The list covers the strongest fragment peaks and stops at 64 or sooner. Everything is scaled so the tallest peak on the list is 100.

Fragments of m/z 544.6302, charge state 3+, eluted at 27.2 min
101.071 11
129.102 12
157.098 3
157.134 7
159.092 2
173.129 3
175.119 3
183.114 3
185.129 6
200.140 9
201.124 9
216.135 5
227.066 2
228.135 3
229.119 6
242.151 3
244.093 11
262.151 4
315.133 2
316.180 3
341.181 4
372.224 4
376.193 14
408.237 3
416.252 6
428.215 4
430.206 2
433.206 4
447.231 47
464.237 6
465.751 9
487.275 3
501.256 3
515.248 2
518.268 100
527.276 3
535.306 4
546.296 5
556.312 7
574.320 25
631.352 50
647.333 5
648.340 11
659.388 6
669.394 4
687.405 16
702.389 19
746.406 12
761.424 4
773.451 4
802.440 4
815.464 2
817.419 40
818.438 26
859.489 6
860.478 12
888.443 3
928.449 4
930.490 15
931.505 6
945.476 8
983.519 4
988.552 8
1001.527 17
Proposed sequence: SKSLSAIQDALAANSR, 99%
Modifications: none; Calculated monoisotopic mass: 1630.8638 Da; Precursor error: +3.0 ppm; Cleavages seen: 12 of 15; Species: Cellulophaga lytica; Stretches of unproven order: S1-K2, S3-L4, S5-A6
Explained peaks: 518.268 = y5 | 631.352 = y6 | 447.231 = y4 | 817.419 = y8 | 574.320 = b6 | 702.389 = y7 | 1001.527 = b10 | 687.405 = b7 | 930.490 = b9 | 376.193 = y3 | 101.071 = imm. Q | 244.093 = internal QD | 201.124 = internal SL | 465.751 = b9²⁺ | 945.476 = y9 | 157.134 = internal AI-CO | 556.312 = b6-H2O | 464.237 = y9-H2O²⁺ | 416.252 = b4 | 185.129 = internal AI | 216.135 = b2 | 428.215 = internal AIQD | 983.519 = b10-H2O | 928.449 = y9-NH3 | 669.394 = b7-H2O | 262.151 = y2 | 173.129 = internal SL-CO | 242.151 = internal IQ | 175.119 = y1 | 183.114 = internal SL-H2O | 408.237 = b8²⁺ | 316.180 = y6²⁺ | 815.464 = b8 | 315.133 = internal QDA | 430.206 = y4-NH3

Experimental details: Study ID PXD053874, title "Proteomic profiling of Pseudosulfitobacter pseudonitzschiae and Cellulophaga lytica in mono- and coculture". Species listed for the study: Cellulophaga lytica and Pseudosulfitobacter pseudonitzschiae. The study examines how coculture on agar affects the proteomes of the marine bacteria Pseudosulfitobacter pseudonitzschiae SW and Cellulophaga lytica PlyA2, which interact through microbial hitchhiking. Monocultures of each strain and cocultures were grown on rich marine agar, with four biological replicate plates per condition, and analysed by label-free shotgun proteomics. Recorded for this sample: material: cells from agar colonies; medium: RMAR agar (1.2% agar). Proteolytic enzyme: trypsin. Measured on Orbitrap Exploris 480 (HCD).